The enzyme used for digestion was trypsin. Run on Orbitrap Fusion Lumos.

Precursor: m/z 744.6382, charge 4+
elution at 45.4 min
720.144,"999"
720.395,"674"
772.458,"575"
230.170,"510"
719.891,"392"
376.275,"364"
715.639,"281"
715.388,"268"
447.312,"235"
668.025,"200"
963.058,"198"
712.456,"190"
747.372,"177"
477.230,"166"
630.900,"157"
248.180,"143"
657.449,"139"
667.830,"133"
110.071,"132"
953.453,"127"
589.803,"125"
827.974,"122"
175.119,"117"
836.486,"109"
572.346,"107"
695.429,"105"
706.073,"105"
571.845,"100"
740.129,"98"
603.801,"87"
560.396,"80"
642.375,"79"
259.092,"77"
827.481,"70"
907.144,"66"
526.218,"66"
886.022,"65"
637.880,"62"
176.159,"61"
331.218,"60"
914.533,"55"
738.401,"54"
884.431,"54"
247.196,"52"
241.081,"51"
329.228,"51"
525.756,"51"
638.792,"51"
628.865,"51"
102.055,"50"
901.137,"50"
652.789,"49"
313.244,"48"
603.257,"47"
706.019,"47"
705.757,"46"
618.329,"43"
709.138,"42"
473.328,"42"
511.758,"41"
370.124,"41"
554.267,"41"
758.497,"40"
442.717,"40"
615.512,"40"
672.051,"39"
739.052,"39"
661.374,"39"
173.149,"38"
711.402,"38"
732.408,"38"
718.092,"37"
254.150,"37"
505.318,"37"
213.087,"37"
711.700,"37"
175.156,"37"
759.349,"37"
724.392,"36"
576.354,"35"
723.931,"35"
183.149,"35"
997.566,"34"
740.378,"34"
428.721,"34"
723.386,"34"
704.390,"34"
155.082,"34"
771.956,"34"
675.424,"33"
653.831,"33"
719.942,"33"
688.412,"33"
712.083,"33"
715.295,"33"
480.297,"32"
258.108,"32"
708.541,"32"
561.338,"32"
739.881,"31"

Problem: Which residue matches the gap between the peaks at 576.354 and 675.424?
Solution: The step is 99.070; valine (V) has residue mass 99.068 and matches it.

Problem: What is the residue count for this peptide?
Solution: Length: 21 residues.

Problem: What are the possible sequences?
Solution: (tmt)-ETGTEHS(ph)PGVQPADVK(tmt)EVAEK(tmt)
Reliability: 95%
Other contenders: none found

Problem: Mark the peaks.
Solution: imm(E) (102.055), imm(H) (110.071), internal-PG (155.082), intact tag (230.170), internal-PGV (254.150), a1 (331.218), y1 (376.275), b6++ (442.717), b7-H3PO4++ (477.230), y2 (505.318), b8-H3PO4++ (525.756), b7++ (526.218), b9-H3PO4++ (554.267), y3 (576.354), b9++ (603.257), b10-H3PO4++ (603.801), b4 (618.329), y7++ (630.900), y14+++ (642.375), b10++ (652.789), b11-H3PO4++ (667.830), y4 (675.424), y8++ (688.412), p-H3PO4++++ (720.144), p-H3PO4++++ iso1 (720.395), y9++ (723.931), p-H2O++++ (740.129), p-NH3++++ (740.378), b5 (747.372), y10++ (772.458), y11-H2O++ (827.481), y11-NH3++ (827.974), y11++ (836.486), b6 (884.431), y12++ (886.022), y13++ (914.533), b7-H3PO4 (953.453), y14++ (963.058), y15-H3PO4++ (997.566)

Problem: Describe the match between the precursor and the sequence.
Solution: The mass error is -0.7 ppm, as the calculated m/z is 744.6387.